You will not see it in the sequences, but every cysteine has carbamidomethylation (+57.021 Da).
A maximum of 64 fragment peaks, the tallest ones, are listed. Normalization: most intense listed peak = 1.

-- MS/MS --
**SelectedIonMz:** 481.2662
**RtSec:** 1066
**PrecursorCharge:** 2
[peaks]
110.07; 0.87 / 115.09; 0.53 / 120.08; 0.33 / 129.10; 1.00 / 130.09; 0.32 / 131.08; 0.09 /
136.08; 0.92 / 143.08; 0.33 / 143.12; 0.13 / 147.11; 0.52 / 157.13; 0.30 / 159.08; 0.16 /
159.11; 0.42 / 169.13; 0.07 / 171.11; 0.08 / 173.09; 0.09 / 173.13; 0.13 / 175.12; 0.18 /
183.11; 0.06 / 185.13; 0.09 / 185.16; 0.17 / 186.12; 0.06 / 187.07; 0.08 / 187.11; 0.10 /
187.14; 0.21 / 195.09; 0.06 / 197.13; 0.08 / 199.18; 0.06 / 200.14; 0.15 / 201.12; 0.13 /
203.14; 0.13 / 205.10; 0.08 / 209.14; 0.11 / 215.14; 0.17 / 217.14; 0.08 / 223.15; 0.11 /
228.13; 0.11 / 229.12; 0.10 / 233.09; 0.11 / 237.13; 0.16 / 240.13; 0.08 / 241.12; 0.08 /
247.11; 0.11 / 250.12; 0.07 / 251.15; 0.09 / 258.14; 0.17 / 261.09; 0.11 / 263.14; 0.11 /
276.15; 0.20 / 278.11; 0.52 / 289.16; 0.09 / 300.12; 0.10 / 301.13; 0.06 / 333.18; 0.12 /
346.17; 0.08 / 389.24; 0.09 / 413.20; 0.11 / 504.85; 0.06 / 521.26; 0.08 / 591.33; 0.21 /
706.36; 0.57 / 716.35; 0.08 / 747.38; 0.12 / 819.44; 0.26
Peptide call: AAIDTTIEK
Certainty: very strong, 99%
Modified residues: none
Precursor error: +5.3 ppm
Share of listed intensity explained: 35%
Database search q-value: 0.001
Precursor neutral mass: 960.518 Da
Specificity: one end was not made by the enzyme
Residues the ladder does not order: none
Marked peaks:
* 115.09 = a2
* 129.10 = y1-H2O
* 130.09 = y1-NH3
* 143.08 = b2
* 147.11 = y1
* 237.13 = y4-NH3(2+)
* 258.14 = y2-H2O
* 276.15 = y2
* 389.24 = y3
* 591.33 = y5
* 706.36 = y6
* 819.44 = y7

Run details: Sample details: organism: human gut metagenome; material: feces (ex vivo cultured gut microbiota). Proteins were proteolysed with trypsin. Mass spectrometer: Orbitrap Exploris 480. Fragmentation method: HCD.